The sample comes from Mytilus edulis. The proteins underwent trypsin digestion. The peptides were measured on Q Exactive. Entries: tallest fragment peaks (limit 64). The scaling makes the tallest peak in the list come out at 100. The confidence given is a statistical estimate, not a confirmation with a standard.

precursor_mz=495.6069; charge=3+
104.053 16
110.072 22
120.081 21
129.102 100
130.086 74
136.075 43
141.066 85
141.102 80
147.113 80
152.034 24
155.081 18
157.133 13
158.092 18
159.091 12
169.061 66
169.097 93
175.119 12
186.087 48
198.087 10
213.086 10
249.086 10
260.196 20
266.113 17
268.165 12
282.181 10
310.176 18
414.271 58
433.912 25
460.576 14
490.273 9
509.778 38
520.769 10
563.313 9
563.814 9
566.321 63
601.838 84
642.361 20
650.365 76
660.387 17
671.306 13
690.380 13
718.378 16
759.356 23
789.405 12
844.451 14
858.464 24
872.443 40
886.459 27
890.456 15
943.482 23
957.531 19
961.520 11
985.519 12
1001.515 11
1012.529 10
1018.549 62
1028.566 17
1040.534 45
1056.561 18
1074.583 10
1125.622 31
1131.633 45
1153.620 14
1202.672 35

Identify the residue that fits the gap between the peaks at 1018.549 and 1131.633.
Observed 113.084, residue mass 113.084, matched to leucine or isoleucine (L/I).

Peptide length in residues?
14 residues in total.

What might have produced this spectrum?
ANPALGYRPMPGLK (99%)

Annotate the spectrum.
[(129.102, "y1-H2O"), (169.097, "PA internal"), (601.838, "y11 2+"), (147.113, "y1"), (141.102, "PA-CO internal"), (650.365, "y12 2+"), (130.086, "y1-NH3"), (169.061, "b2-NH3"), (566.321, "y10 2+"), (1018.549, "y9"), (414.271, "y4"), (186.087, "b2"), (1131.633, "y10"), (136.075, "Y immonium"), (509.778, "y9 2+"), (1202.672, "y11"), (433.912, "y12 3+"), (642.361, "y6"), (260.196, "y2"), (155.081, "PG internal"), (158.092, "a2"), (266.113, "b3-NH3"), (104.053, "M immonium"), (268.165, "PGL internal"), (961.520, "y8"), (1001.515, "y9-NH3"), (282.181, "PAL internal"), (490.273, "LGYR internal")]